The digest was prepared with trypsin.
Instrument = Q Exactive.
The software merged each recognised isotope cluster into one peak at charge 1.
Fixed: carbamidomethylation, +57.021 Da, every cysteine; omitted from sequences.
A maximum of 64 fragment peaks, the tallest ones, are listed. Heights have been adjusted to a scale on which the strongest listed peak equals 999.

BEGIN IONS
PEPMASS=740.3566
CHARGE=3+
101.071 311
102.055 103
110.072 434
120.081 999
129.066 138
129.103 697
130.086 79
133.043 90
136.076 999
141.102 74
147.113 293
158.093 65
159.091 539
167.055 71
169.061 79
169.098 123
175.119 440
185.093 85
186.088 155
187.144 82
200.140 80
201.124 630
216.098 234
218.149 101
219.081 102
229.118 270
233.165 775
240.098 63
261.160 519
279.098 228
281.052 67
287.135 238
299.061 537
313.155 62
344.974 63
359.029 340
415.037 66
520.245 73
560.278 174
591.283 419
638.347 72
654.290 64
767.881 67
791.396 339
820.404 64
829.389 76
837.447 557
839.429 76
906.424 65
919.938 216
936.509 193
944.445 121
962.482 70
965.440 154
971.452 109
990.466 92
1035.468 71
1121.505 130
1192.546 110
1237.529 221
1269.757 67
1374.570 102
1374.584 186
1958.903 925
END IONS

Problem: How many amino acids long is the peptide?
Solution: Length: 21 residues.

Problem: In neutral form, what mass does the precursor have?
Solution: From (m/z − 1.00728) × 3 we get 2218.048 Da.

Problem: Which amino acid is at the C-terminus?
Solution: Arginine, written R.

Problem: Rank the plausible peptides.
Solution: LFATEGLIHSDEDSIANSGSR
Confidence: 99%

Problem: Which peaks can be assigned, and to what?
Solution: 102.055 [imm E]; 110.072 [imm H]; 120.081 [imm F]; 158.093 [y1-NH3]; 175.119 [y1]; 186.088 [internal-AN]; 201.124 [internal-SI]; 233.165 [a2]; 261.160 [b2]; 520.245 [y5]; 591.283 [y6]; 791.396 [y8]; 829.389 [y16²⁺]; 906.424 [y9]; 944.445 [y18²⁺]; 971.452 [y19-NH3²⁺]; 1035.468 [y10]; 1237.529 [y12]; 1374.584 [y13]; 1958.903 [y19]

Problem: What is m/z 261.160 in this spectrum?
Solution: The peak at m/z 261.160 belongs to b2, i.e. the first 2 residues (LF), charge 1+.

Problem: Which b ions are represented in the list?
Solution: b2.